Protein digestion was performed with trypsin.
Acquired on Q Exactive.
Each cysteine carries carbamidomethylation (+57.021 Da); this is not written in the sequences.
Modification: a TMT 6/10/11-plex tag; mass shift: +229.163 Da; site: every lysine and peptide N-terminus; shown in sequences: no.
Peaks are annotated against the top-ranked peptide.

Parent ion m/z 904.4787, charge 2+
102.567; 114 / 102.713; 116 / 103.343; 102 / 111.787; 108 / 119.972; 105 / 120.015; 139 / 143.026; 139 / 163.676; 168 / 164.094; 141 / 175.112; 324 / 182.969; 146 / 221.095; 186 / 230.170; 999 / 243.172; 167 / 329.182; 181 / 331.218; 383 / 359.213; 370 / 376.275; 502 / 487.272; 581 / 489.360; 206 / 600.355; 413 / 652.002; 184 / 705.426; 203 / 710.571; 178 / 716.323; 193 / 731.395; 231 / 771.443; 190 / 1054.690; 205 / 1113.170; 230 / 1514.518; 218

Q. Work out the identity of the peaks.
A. y1 +K = 376.275 | y2 +L = 489.360 | b1 +E = 359.213 | b2 +Q = 487.272 | b3 +L = 600.355 | b4 +M = 731.395 | a1 = 331.218 | whole tag = 230.170

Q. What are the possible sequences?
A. EQLMEENESLK
Chance of being right: 99%